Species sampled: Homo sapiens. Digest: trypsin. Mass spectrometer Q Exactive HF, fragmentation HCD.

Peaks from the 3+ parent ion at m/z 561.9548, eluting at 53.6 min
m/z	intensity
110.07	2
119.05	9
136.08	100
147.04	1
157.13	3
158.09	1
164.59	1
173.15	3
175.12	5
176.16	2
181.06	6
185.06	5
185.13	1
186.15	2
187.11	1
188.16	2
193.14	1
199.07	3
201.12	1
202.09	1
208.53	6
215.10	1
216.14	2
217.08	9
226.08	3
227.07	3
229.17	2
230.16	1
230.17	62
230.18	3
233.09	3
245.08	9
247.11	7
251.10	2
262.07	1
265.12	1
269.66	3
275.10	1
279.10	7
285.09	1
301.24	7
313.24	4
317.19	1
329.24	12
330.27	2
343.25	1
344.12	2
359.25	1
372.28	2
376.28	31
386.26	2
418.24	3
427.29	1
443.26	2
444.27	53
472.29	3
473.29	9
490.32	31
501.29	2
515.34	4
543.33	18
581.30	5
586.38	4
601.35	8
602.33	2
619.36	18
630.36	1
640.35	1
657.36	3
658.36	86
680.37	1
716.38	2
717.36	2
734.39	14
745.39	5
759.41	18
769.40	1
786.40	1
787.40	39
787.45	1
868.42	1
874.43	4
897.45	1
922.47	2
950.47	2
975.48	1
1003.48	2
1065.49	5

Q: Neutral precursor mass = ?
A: Evaluating 3 × (m/z − 1.00728) gives 1682.843 Da.

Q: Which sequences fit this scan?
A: (+229.16)-VDVDEYDENK(+229.16) (prob. 99%)

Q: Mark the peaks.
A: 136.08 [Y immonium] | 187.11 [int(DV-CO)] | 215.10 [int(DV)] | 217.08 [int(DE-CO)] | 227.07 [int(DE-H2O)] | 230.17 [cleaved tag] | 245.08 [int(DE)] | 251.10 [int(YD-CO)] | 279.10 [int(YD)] | 301.24 [a1] | 329.24 [b1] | 359.25 [y1-NH3] | 376.28 [y1] | 444.27 [b2] | 473.29 [y2-NH3] | 490.32 [y2] | 515.34 [a3] | 543.33 [b3] | 601.35 [y3-H2O] | 602.33 [y3-NH3] | 619.36 [y3] | 630.36 [a4] | 640.35 [b4-H2O] | 658.36 [b4] | 716.38 [y4-H2O] | 717.36 [y4-NH3] | 734.39 [y4] | 759.41 [a5] | 769.40 [b5-H2O] | 787.40 [b5] | 897.45 [y5] | 922.47 [a6] | 950.47 [b6] | 1065.49 [b7]

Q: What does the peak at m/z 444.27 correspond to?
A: That's b2 at m/z 444.27, in other words the first 2 residues (VD), charge 1+.

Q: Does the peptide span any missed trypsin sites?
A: Zero.